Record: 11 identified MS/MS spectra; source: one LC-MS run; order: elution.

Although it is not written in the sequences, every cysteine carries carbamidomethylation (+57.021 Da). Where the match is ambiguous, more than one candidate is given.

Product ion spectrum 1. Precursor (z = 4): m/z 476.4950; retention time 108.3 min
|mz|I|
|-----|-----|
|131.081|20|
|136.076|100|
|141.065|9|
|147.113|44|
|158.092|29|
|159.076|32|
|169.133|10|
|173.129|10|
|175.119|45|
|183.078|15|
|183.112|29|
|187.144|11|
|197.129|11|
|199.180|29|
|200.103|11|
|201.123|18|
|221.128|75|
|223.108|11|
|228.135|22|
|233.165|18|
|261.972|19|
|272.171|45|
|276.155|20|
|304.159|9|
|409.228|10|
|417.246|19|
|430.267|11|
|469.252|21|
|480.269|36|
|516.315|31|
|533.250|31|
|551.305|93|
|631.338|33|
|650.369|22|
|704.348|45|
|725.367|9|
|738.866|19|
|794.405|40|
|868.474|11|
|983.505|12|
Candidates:
- INAQLENHDAFVAAHPR (very strong)
Molecular formula: C83H127N27O25; Theoretical neutral mass: 1901.9496 Da; Order not shown by the fragments: I1-N2, A3-Q4, L5-H8, A10-F11
What each peak is: 158.092: y1-NH3, 175.119: y1, 228.135: b2, 272.171: y2, 276.155: y5^2+, 409.228: y3, 480.269: y4, 551.305: y5, 650.369: y6, 738.866: y13^2+, 868.474: y8, 983.505: y9

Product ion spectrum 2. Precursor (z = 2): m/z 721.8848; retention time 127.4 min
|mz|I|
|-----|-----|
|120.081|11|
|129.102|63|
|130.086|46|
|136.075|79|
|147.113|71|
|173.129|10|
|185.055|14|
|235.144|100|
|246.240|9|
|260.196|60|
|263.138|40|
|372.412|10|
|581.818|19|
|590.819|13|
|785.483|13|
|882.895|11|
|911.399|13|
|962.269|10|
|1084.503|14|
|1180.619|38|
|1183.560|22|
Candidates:
- YVEEHNLQAVLK (strong)
Molecular formula: C65H103N17O20; Theoretical neutral mass: 1441.7565 Da; Order not shown by the fragments: Y1-V2, E3-H5, N6-A9
What each peak is: 129.102: y1-H2O, 130.086: y1-NH3, 136.075: immonium Y, 147.113: y1, 235.144: a2, 260.196: y2, 263.138: b2, 581.818: y10-H2O^2+, 590.819: y10^2+, 785.483: y7, 1084.503: b9, 1180.619: y10, 1183.560: b10

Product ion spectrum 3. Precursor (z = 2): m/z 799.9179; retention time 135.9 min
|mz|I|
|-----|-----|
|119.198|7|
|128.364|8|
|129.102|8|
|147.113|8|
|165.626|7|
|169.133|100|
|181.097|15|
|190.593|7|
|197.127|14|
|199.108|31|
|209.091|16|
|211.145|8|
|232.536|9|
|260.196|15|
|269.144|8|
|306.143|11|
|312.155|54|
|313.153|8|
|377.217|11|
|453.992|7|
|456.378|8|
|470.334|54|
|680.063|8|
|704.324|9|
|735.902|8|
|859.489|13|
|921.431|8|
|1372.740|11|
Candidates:
- EPPVDTTSSSQPIIK (strong)
Molecular formula: C69H115N17O26; Theoretical neutral mass: 1597.8199 Da; Order not shown by the fragments: E1-P2, P3-T7, S8-Q11, P12-I13
What each peak is: 129.102: y1-H2O, 147.113: y1, 199.108: a2, 209.091: b2-H2O, 260.196: y2, 306.143: b3-H2O, 312.155: internal PVD, 313.153: internal SQP, 470.334: y4, 859.489: y8, 1372.740: y13

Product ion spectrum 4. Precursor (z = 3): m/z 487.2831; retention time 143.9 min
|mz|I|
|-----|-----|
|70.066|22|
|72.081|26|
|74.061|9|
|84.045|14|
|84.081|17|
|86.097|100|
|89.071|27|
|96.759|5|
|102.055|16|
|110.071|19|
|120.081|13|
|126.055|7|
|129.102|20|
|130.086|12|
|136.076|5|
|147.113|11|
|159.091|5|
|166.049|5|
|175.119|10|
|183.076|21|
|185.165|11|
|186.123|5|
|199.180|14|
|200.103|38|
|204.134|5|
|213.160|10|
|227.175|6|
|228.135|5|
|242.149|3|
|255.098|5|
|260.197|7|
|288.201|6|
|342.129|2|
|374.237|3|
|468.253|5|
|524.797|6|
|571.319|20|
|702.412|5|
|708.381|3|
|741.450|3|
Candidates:
- AQVIILNHPGEIR (very strong)
Molecular formula: C65H110N20O18; Theoretical neutral mass: 1458.8307 Da; Order not shown by the fragments: A1-Q2, V3-I4, L6-N7, P9-E11
What each peak is: 70.066: immonium P, 72.081: immonium V, 84.045: immonium E-H2O, 86.097: immonium L/I, 102.055: immonium E, 110.071: immonium H, 175.119: y1, 183.076: b2-NH3, 185.165: internal VI-CO, 199.180: internal II-CO, 200.103: b2, 213.160: internal VI, 227.175: internal II, 228.135: internal QV, 288.201: y2, 468.253: y8^2+, 524.797: y9^2+, 571.319: y5, 708.381: y6

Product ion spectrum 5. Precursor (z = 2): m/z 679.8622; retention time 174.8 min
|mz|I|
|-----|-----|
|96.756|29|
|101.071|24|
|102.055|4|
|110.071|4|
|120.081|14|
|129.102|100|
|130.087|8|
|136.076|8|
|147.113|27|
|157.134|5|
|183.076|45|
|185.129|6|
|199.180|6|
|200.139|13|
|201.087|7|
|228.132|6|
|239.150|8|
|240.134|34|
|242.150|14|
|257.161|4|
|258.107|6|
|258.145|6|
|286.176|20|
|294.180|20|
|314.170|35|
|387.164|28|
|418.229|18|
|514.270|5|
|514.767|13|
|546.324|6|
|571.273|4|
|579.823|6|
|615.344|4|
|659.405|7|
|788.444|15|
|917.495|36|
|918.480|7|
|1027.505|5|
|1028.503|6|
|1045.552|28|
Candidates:
- (ac)-SALQEEIKAAEK (very strong)
Molecular formula: C58H99N15O22; Theoretical neutral mass: 1357.7089 Da; Order not shown by the fragments: A9-E11
What each peak is: 101.071: immonium Q, 102.055: a1, 129.102: y1-H2O, 130.087: y1-NH3, 147.113: y1, 157.134: internal AL-CO, 183.076: b2-H2O, 185.129: internal AL, 200.139: internal KA, 201.087: b2, 242.150: internal LQ, 258.107: internal QE, 258.145: y2-H2O, 286.176: a3, 314.170: b3, 418.229: y4, 514.270: y9-H2O^2+, 514.767: y9-NH3^2+, 546.324: y5, 571.273: b5, 579.823: y10^2+, 615.344: y11^2+, 659.405: y6, 788.444: y7, 917.495: y8, 1045.552: y9

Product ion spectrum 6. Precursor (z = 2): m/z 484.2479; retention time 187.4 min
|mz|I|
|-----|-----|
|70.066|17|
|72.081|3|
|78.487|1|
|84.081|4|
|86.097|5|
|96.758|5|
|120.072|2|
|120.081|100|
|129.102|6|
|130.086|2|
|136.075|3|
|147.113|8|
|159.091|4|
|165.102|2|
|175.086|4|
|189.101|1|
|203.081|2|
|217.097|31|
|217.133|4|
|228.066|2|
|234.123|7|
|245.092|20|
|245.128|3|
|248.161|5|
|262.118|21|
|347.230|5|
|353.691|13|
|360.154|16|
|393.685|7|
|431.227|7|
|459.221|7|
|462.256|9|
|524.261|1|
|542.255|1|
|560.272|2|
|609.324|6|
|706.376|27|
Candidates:
- FNPFDVTK (very strong)
Molecular formula: C46H66N10O13; Theoretical neutral mass: 966.4811 Da; Order not shown by the fragments: F1-N2
What each peak is: 70.066: immonium P, 72.081: immonium V, 84.081: immonium K-NH3, 120.081: immonium F, 129.102: y1-H2O, 130.086: y1-NH3, 147.113: y1, 217.133: internal PF-CO, 234.123: a2, 245.092: b2-NH3, 245.128: internal PF, 248.161: y2, 262.118: b2, 347.230: y3, 353.691: y6^2+, 360.154: internal PFD, 459.221: internal PFDV, 462.256: y4, 560.272: internal PFDVT, 609.324: y5, 706.376: y6

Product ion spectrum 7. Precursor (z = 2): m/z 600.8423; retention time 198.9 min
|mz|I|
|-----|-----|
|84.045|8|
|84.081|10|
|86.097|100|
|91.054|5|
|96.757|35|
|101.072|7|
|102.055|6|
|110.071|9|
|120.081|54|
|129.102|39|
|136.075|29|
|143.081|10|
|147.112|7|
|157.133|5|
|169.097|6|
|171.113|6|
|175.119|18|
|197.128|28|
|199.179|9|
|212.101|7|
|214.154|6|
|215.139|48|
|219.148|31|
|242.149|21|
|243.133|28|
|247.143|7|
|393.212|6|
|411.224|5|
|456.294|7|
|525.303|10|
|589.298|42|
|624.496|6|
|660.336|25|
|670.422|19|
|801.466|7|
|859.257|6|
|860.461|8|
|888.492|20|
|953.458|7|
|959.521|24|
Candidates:
- AAVASMTLPIAR (very strong)
Molecular formula: C52H93N15O15S; Theoretical neutral mass: 1199.6696 Da; Order not shown by the fragments: T7-L8, P9-A11
What each peak is: 86.097: immonium L/I, 143.081: b2, 175.119: y1, 214.154: a3, 242.149: b3, 456.294: y4, 670.422: y6, 801.466: y7, 888.492: y8, 959.521: y9

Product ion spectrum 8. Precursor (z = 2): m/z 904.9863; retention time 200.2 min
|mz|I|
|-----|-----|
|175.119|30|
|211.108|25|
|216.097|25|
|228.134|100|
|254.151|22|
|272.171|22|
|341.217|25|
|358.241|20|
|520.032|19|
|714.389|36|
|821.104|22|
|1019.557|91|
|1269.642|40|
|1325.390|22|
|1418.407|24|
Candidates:
- LNIQASYPAIHTDIPR (strong)
Molecular formula: C81H129N23O24; Theoretical neutral mass: 1807.9581 Da; Order not shown by the fragments: L1-N2, Q4-A5, S6-Y7, P8-I14
What each peak is: 175.119: y1, 211.108: b2-NH3, 228.134: b2, 272.171: y2, 341.217: b3, 1019.557: y9, 1269.642: y11

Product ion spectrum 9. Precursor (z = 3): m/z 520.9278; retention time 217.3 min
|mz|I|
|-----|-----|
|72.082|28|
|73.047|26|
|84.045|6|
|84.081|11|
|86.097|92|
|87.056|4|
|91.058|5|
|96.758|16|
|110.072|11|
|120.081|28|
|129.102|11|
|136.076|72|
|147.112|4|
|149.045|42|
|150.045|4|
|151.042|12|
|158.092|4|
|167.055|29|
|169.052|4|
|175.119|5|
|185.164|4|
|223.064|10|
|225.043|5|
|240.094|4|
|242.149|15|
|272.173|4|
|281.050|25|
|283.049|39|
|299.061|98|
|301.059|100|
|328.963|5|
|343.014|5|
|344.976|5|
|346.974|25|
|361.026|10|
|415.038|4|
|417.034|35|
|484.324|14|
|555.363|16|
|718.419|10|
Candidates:
- FTTAGDSYYAVLPR (strong)
Molecular formula: C72H105N17O22; Theoretical neutral mass: 1559.7620 Da; Order not shown by the fragments: F1-Y8, V11-L12
What each peak is: 72.082: immonium V, 86.097: immonium L/I, 120.081: immonium F, 136.076: immonium Y, 158.092: y1-NH3, 175.119: y1, 272.173: y2, 484.324: y4, 555.363: y5, 718.419: y6

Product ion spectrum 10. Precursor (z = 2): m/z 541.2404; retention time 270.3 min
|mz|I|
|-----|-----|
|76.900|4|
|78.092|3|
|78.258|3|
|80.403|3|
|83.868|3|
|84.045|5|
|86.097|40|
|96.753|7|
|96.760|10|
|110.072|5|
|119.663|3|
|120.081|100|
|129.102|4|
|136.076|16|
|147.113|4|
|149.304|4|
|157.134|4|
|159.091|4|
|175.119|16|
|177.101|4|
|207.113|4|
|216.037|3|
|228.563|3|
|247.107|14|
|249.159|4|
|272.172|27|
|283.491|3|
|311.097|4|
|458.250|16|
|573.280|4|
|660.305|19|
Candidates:
- (pyro)-QYFSDWPR (very strong)
Molecular formula: C52H64N12O14; Theoretical neutral mass: 1080.4665 Da; Order not shown by the fragments: Q1-F3
What each peak is: 84.045: a1, 120.081: immonium F, 136.076: immonium Y, 159.091: immonium W, 175.119: y1, 247.107: a2, 272.172: y2, 458.250: y3, 573.280: y4, 660.305: y5

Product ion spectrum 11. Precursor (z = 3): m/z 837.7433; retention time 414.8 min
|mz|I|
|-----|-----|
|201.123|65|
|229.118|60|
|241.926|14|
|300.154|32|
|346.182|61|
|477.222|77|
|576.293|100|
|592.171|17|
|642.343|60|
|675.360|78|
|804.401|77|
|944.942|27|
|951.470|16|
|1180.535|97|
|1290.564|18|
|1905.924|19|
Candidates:
- DIATQLLDAYNIGDGFEVVMGGGR (strong)
Molecular formula: C109H171N29O37S; Theoretical neutral mass: 2510.2111 Da; Order not shown by the fragments: D1-I2, T4-L6, L7-I12, G13-G15, G21-R24
What each peak is: 201.123: a2, 229.118: b2, 300.154: b3, 346.182: y4, 477.222: y5, 576.293: y6, 642.343: b6, 675.360: y7, 804.401: y8, 951.470: y9, 1180.535: y12

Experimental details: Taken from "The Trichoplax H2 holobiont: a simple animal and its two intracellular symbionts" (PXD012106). The biological source of the sample is Trichoplax sp. H2. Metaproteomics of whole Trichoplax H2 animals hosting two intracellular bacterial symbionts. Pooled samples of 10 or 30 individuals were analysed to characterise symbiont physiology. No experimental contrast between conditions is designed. The proteins underwent trypsin digestion. Fragmentation: HCD; instrument: Q Exactive.